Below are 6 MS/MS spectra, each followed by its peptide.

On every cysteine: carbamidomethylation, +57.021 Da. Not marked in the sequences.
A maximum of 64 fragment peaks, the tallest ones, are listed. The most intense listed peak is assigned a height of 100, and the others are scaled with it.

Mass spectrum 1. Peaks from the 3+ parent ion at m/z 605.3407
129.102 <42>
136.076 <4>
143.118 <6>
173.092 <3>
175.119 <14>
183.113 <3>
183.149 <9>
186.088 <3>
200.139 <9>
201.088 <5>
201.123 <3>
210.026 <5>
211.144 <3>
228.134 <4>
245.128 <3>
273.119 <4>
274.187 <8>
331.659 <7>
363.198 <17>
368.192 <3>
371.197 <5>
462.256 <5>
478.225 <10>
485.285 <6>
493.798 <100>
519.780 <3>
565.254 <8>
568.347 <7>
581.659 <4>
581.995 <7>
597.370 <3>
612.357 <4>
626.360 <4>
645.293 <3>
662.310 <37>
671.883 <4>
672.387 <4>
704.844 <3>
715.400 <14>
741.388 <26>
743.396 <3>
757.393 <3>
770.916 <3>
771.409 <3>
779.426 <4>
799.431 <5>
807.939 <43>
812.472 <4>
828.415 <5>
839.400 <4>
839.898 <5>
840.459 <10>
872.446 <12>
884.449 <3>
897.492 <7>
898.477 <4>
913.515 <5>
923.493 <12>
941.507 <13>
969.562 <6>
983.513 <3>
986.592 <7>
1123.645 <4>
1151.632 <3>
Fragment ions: 175.12: y1 +R; 986.59: y8; 493.80: y8 2+; 671.88: y11 2+ +LQD; 715.40: y12 2+ +S; 779.43: y13 2+ +Q; 807.94: y14 2+ +G; 581.66: y15 3+ +K; 200.14: b2 +AK; 828.42: b8; 612.36: y5-NH3; 969.56: y8-NH3; 485.29: y8-NH3 2+; 770.92: y13-NH3 2+; 799.43: y14-NH3 2+; 183.11: b2-NH3; 368.19: b4-NH3; 273.12: int(GQS); 582.00: y15 3+ isotope; 672.39: y11 2+ isotope
Top candidate: AKGQSLQDPFLNALRR
Confidence in the match: 0.90
Other possibilities: nothing close
Error: +2.4 ppm
Explained intensity: 43%
Residues the ladder does not order: L6-D8, P9-R15

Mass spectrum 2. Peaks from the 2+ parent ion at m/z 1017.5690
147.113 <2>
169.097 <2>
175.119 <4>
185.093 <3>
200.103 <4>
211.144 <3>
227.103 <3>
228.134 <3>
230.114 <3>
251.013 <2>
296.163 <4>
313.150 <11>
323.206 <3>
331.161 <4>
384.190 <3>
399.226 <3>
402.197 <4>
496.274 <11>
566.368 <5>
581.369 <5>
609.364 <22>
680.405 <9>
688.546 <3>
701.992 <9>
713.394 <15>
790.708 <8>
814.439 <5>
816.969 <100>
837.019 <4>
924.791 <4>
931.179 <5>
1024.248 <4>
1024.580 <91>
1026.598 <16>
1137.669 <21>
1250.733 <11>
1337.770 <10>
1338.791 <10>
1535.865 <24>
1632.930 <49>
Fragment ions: 175.12: y1 +R; 713.39: y6; 814.44: y7 +T; 1024.58: y9 +PL; 1137.67: y10 +L; 1250.73: y11 +L; 1337.77: y12 +S; 1535.87: y14 +PT; 1632.93: y15 +P; 816.97: y15 2+; 331.16: b3 +TTQ; 402.20: b4 +A; 185.09: b2-H2O; 313.15: b3-H2O; 384.19: b4-H2O; 169.10: int(AP); 200.10: int(QA); 211.14: int(LP); 227.10: int(PE); 230.11: int(TQ); 296.16: int(PPT); 399.23: int(PTSL); 496.27: int(PPTSL); 609.36: int(PPTSLL)
Top candidate: TTQAPPTSLLPLTPEQLAR
Confidence in the match: 0.99
Other possibilities: nothing close
Error: +3.8 ppm
Explained intensity: 82%
Residues the ladder does not order: T1-Q3, P6-T7, P11-L12, P14-A18

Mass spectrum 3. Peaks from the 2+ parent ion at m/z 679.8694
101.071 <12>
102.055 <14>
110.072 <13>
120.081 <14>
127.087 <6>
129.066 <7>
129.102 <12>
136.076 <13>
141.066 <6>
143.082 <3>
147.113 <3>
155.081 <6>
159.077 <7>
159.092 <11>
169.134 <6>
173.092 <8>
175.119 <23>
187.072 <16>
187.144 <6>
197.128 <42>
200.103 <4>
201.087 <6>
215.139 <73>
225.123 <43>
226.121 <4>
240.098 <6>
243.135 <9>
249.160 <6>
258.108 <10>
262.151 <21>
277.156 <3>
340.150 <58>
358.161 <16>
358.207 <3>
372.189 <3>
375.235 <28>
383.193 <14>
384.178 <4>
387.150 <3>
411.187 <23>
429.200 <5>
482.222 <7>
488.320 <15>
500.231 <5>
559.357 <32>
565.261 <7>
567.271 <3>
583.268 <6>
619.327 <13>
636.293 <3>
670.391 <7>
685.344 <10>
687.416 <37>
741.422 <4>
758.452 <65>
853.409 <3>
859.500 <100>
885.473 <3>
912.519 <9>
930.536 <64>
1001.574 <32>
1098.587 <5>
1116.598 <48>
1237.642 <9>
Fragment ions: 175.12: y1 +R; 262.15: y2 +S; 375.24: y3 +I; 488.32: y4 +I; 559.36: y5 +A; 687.42: y6 +Q; 758.45: y7 +A; 859.50: y8 +T; 930.54: y9 +A; 1001.57: y10 +A; 1116.60: y11 +D; 243.14: b2 +EL; 358.16: b3 +D; 429.20: b4 +A; 500.23: b5 +A; 358.21: y3-NH3; 670.39: y6-NH3; 741.42: y7-NH3; 912.52: y9-H2O; 1098.59: y11-H2O; 225.12: b2-H2O; 340.15: b3-H2O; 411.19: b4-H2O; 482.22: b5-H2O; 583.27: b6-H2O; 853.41: b9-H2O; 102.06: a1; 215.14: a2; 143.08: int(AA); 155.08: int(AT-H2O); 159.08: int(DA-CO); 173.09: int(AT); 187.07: int(DA); 200.10: int(AQ); 258.11: int(DAA); 372.19: int(ATAQ); 101.07: Q immonium
Top candidate: ELDAATAQAIISR
Confidence in the match: 0.99
Other possibilities: nothing close
Error: +3.0 ppm
Explained intensity: 78%
Residues the ladder does not order: E1-L2

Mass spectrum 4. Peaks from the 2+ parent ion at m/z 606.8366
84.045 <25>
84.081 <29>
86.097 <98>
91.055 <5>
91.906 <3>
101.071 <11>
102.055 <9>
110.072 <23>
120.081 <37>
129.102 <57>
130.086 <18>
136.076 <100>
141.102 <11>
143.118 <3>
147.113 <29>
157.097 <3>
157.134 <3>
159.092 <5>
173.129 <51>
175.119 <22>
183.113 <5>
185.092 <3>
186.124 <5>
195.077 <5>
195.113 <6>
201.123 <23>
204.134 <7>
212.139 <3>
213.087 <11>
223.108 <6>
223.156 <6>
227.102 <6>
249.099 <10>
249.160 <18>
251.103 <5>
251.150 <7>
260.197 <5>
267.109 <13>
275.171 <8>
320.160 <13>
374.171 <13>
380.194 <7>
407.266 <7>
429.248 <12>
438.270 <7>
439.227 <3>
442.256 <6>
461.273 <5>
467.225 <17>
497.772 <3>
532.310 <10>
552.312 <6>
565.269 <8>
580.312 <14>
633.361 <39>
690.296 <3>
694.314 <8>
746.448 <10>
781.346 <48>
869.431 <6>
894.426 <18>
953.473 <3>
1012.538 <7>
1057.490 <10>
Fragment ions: 147.11: y1 +K; 260.20: y2 +I; 407.27: y3 +F; 633.36: y5 +PE; 746.45: y6 +I; 442.26: y7 2+ +H; 1012.54: y8 +E; 201.12: b2 +TV; 467.23: b4 +EH; 580.31: b5 +I; 953.47: b8 +PEF; 129.10: y1-H2O; 130.09: y1-NH3; 497.77: y8-H2O 2+; 183.11: b2-H2O; 173.13: a2; 439.23: a4; 552.31: a5; 223.16: int(HI-CO); 227.10: int(PE); 249.10: int(EH-H2O); 251.15: int(HI); 267.11: int(EH); 374.17: int(PEF); 380.19: int(EHI); 84.05: E-H2O immonium; 84.08: K-NH3 immonium; 86.10: L/I immonium; 102.06: E immonium; 110.07: H immonium; 120.08: F immonium
Top candidate: TVEHIPEFIK
Confidence in the match: 0.99
Other possibilities: nothing close
Error: +3.0 ppm
Explained intensity: 60%
Residues the ladder does not order: T1-V2, P6-E7

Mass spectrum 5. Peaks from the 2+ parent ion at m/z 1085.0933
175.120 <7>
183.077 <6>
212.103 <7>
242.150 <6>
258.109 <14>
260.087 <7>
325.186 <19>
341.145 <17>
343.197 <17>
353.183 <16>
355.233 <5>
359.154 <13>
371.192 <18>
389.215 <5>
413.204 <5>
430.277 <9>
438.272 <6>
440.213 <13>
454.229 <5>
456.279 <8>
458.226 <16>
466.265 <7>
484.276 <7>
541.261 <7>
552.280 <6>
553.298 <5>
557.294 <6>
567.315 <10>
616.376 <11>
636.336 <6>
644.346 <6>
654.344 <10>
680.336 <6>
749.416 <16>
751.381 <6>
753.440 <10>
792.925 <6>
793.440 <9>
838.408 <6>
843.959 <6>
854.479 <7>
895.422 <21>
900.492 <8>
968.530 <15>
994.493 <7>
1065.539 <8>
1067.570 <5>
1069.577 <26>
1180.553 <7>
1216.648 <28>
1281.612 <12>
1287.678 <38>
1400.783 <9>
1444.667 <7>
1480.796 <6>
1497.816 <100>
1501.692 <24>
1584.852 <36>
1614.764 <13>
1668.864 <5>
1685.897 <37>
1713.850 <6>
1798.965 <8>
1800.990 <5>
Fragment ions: 175.12: y1 +R; 430.28: y4 +GVV; 616.38: y6 +SV; 753.44: y7 +H; 854.48: y8 +T; 968.53: y9 +N; 1069.58: y10 +T; 1216.65: y11 +F; 1287.68: y12 +A; 644.35: y12 2+; 1400.78: y13 +I; 1497.82: y14 +P; 749.42: y14 2+; 1584.85: y15 +S; 792.93: y15 2+; 1685.90: y16 +T; 1798.97: y17 +L; 258.11: b3 +EAG; 371.19: b4 +L; 484.28: b5 +L; 1480.80: y14-NH3; 1668.86: y16-NH3; 183.08: b2-H2O; 353.18: b4-H2O; 466.27: b5-H2O; 567.32: b6-H2O; 654.34: b7-H2O; 343.20: a4; 456.28: a5; 242.15: int(AGL); 355.23: int(AGLL)
Top candidate: EAGLLTSPIAFTNTHSVGVVR
Confidence in the match: 0.99
Other possibilities: nothing close
Error: +6.0 ppm
Explained intensity: 63%
Residues the ladder does not order: E1-G3, S16-V17, G18-V20

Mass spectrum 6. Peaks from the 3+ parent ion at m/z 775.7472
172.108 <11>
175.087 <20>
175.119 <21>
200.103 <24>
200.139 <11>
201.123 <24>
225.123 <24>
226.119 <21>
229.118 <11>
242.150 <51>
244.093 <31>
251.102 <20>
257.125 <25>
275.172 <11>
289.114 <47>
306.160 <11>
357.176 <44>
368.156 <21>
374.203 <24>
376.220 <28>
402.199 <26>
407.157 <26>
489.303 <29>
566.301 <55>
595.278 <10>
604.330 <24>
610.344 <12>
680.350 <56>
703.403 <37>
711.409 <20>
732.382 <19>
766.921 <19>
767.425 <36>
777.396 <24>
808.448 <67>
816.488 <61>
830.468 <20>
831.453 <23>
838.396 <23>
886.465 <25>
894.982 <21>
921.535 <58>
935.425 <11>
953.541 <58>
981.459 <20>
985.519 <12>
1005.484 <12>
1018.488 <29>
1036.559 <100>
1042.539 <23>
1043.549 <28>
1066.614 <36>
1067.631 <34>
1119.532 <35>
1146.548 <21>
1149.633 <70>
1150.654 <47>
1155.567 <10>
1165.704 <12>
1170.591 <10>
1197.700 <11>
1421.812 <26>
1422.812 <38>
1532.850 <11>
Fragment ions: 275.17: y3 +GAK; 376.22: y4 +T; 489.30: y5 +L; 604.33: y6 +D; 703.40: y7 +V; 816.49: y8 +L; 953.54: y9 +H; 1066.61: y10 +L; 1165.70: y11 +V; 1421.81: y14 +GAQ; 711.41: y14 2+; 1042.54: y19 2+; 242.15: b2 +LQ; 357.18: b3 +D; 200.14: y2-H2O; 201.12: y2-NH3; 1532.85: y15-NH3; 766.92: y15-NH3 2+; 830.47: y16-H2O 2+; 894.98: y17-NH3 2+; 225.12: b2-NH3; 257.13: int(QGA); 407.16: int(QDY); 767.43: y15-NH3 2+ isotope; 1422.81: y14 isotope
Top candidate: LQDYQQQGAQVLHLVDLTGAK
Confidence in the match: 0.99
Other possibilities: nothing close
Error: +3.1 ppm
Explained intensity: 39%
Residues the ladder does not order: L1-Q2, Y4-Q7, G8-Q10, G19-K21

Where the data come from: Proteins were subjected to digestion with trypsin. Tandem mass spectra were obtained on Q Exactive HF by means of HCD fragmentation.